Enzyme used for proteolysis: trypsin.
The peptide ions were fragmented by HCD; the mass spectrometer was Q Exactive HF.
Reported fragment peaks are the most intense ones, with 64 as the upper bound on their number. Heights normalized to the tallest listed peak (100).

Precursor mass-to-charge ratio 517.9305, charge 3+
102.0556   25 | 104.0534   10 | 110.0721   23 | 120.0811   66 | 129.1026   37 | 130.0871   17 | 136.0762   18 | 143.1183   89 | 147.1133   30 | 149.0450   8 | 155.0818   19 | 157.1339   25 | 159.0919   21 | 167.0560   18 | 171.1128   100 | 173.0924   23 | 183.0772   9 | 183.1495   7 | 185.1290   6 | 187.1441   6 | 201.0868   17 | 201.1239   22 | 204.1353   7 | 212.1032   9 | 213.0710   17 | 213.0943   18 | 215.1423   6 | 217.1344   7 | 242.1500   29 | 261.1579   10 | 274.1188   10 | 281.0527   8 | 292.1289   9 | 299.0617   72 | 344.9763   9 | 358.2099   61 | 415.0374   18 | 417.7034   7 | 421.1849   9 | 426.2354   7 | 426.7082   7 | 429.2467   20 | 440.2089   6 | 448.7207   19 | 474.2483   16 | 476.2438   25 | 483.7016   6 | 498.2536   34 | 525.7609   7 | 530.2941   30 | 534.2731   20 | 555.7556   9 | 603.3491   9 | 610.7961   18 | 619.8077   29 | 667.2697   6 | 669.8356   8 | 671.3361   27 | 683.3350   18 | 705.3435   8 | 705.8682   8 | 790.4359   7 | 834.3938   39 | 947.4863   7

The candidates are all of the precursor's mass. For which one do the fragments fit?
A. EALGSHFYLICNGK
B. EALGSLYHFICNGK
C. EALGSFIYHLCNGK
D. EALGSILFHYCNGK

C fits best. Compare the matched b and y ions: 6 for A, 6 for B, 11 for C and 5 for D.

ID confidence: 0.90
Ions assigned:
147.11,y1
204.14,y2
421.18,y4
534.27,y5
671.34,y6
834.39,y7
417.70,y7^2
947.49,y8
474.25,y8^2
619.81,y11^2
201.09,b2
129.10,y1-18
130.09,y1-17
610.80,y11-18^2
183.08,b2-18
440.21,b5-18
102.06,a1
173.09,a2
242.15,int ALG
274.12,int GSF-18
292.13,int GSF
110.07,H immonium
120.08,F immonium
136.08,Y immonium